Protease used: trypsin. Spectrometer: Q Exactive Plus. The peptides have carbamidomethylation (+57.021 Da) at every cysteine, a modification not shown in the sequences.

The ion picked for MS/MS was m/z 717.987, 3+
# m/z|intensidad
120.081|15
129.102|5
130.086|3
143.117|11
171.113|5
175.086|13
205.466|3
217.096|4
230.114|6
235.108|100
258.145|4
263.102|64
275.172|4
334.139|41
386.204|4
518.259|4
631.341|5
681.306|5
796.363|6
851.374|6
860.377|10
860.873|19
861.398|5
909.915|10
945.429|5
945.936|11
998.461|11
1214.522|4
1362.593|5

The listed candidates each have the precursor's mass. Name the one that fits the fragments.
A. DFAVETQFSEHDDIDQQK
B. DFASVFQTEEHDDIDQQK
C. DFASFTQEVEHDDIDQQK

The answer is A. Matches (b and y ions) = 12 for A, 9 for B and 9 for C.

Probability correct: 99%
Peaks accounted for: 120.081 [immonium F]; 129.102 [y1-H2O]; 130.086 [y1-NH3]; 143.117 [AV-CO internal]; 171.113 [AV internal]; 230.114 [TQ internal]; 235.108 [a2]; 258.145 [y2-NH3]; 263.102 [b2]; 275.172 [y2]; 334.139 [b3]; 386.204 [y3-NH3]; 518.259 [y4]; 631.341 [y5]; 681.306 [y11++]; 851.374 [y14-H2O++]; 860.377 [y14++]; 860.873 [y14++ isotope]; 861.398 [y7]; 909.915 [y15++]; 945.429 [y16++]; 945.936 [y16++ isotope]; 998.461 [y8]; 1214.522 [y10]